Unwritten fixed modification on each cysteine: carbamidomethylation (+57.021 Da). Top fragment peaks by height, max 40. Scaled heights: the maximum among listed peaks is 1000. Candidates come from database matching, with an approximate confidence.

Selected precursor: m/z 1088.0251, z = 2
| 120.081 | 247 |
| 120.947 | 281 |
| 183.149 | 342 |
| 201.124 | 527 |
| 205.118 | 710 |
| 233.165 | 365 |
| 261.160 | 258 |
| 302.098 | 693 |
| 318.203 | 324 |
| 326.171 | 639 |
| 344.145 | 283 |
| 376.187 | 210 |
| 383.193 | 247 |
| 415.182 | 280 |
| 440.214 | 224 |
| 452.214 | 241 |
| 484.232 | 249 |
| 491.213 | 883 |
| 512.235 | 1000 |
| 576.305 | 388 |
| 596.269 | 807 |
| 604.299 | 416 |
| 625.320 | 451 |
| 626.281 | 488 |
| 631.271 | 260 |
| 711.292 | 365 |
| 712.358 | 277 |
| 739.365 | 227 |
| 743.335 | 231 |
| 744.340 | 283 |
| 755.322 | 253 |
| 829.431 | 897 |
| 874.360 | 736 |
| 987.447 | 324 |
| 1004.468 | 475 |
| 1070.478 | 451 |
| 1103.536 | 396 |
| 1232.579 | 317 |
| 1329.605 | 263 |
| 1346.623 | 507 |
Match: FIDDISANQVENPIDGEISV - 0.99
PTMs: none
Molecular formula: C94H147N23O36
Backbone bonds with an ion: 10 of 19
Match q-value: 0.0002
From protein: DNA, SC010 (AO090010000182, Q2TXE1)
Species: Aspergillus oryzae
Measured neutral mass: 2174.036 Da
Residues whose order the peaks leave open: F1-I2, S6-Q9, P13-E17, S19-V20
Fragment assignments: 205.118 y2, 318.203 y3, 829.431 y8, 261.160 b2, 376.187 b3, 491.213 b4, 604.299 b5, 1004.468 b9, 1103.536 b10, 1232.579 b11, 1346.623 b12, 987.447 b9-NH3, 1329.605 b12-NH3, 233.165 a2, 576.305 a5, 302.098 internal DGE, 326.171 internal PID, 344.145 internal IDD, 383.193 internal PIDG, 415.182 internal IDGE, 440.214 internal VENP, 512.235 internal PIDGE, 625.320 internal PIDGEI, 120.081 imm F

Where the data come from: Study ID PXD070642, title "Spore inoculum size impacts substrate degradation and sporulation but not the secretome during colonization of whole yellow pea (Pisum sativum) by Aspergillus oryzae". The study covers Lathyrus oleraceus and Aspergillus oryzae RIB40. The sample: material: aqueous extract of colonized pea; time: 7 days; medium: whole yellow pea (solid-state fermentation). Proteins were proteolysed with trypsin. The spectra were recorded on Orbitrap Exploris 480.